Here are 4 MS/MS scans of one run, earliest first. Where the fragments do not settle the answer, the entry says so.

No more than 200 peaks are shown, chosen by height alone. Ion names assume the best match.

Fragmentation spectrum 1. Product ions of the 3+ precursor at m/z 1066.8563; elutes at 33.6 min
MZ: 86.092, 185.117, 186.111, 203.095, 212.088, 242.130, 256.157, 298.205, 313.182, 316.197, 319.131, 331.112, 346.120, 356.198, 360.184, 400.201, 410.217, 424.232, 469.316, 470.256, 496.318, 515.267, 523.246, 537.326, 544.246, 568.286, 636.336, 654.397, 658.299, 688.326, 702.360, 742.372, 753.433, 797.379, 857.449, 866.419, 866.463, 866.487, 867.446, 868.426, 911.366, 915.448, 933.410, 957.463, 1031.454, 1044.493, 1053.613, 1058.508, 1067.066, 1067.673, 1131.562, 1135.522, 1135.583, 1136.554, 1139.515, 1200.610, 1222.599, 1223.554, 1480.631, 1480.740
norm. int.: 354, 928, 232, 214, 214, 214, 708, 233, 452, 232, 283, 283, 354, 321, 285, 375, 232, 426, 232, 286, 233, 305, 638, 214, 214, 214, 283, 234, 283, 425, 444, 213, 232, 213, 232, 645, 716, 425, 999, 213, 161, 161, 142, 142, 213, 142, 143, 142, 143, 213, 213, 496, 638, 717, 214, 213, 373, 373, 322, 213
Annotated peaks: none
Peptide call: no reliable match

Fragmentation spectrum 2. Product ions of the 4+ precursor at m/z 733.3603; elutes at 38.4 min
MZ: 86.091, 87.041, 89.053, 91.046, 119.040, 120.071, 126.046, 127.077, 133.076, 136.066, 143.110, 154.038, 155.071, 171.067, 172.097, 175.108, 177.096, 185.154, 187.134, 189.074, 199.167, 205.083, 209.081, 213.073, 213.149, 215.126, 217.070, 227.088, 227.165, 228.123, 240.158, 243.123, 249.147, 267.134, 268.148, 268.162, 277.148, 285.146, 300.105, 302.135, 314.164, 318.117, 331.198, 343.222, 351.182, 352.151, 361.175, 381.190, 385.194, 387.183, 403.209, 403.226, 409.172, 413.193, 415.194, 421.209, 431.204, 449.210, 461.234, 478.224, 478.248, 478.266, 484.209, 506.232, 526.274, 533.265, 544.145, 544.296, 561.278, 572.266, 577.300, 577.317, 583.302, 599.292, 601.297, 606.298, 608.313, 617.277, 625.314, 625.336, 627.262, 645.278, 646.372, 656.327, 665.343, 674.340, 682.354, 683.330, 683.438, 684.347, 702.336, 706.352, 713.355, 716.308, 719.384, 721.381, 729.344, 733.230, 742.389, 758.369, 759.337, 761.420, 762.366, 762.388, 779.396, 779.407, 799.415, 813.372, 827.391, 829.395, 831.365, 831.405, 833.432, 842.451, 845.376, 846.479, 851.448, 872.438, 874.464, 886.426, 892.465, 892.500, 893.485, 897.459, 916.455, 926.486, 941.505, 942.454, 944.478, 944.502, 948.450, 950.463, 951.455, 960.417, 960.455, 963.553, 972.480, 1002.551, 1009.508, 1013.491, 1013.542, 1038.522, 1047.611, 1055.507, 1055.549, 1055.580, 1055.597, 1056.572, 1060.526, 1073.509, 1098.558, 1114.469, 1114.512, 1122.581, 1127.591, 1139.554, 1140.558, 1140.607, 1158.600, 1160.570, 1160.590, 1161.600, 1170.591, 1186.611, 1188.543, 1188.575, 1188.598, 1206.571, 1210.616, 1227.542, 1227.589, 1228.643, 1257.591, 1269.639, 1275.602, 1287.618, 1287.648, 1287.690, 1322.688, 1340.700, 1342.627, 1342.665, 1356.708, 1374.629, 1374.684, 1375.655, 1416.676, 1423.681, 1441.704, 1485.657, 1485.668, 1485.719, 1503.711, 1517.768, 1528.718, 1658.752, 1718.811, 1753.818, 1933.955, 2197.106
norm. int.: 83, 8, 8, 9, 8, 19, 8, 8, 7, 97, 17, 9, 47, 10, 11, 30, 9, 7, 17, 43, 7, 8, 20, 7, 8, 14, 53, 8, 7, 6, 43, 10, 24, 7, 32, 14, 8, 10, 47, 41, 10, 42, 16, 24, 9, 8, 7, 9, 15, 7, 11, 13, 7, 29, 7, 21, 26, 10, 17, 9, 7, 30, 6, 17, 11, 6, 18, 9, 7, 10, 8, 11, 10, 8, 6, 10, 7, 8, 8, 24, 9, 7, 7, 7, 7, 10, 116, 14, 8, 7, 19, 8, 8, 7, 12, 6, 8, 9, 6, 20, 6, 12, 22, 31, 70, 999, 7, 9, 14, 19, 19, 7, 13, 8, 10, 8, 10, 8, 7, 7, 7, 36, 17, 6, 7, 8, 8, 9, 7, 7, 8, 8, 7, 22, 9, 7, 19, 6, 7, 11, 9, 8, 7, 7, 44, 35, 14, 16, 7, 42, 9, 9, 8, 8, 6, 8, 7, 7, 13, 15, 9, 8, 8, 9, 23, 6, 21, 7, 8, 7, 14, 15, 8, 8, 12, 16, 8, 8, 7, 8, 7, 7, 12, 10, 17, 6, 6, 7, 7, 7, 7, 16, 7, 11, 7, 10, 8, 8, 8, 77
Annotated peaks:
y7 926.49
y10(2+) +VGD 599.29
y11(2+) +N 656.33
y13(2+) +IV 762.39
b19(2+) 1038.52
b13-NH3 1503.71
Peptide call: FGIEIFDEQAEKIVNVGDAM[+15.9949]RYIEK, 40%

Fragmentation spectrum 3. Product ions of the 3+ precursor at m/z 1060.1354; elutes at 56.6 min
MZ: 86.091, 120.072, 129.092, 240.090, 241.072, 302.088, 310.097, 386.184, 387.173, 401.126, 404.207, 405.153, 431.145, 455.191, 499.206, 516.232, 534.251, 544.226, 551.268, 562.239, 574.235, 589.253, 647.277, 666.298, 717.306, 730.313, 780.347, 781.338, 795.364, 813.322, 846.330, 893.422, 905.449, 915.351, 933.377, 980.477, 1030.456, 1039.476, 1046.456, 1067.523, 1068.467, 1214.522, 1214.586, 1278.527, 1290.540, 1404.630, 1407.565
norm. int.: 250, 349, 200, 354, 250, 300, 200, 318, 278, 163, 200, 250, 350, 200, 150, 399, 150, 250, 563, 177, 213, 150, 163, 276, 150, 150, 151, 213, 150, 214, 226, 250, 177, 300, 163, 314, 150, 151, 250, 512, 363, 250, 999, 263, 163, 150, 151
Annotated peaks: none
Peptide call: unknown

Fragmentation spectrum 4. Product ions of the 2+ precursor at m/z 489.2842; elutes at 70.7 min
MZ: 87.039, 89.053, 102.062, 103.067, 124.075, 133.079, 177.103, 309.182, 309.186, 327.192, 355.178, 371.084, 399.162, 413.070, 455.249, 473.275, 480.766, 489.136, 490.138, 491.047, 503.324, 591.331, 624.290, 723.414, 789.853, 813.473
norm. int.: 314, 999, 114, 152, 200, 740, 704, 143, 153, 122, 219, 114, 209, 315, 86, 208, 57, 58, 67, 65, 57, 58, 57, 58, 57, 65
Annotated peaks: none
Peptide call: not identified

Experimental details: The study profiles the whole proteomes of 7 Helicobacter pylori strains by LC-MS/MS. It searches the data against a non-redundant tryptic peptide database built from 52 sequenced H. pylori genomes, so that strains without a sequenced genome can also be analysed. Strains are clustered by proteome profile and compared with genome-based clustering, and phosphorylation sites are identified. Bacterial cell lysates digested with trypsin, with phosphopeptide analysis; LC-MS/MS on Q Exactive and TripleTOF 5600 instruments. The sample: organism: Helicobacter pylori. The peptides come from proteins digested with trypsin.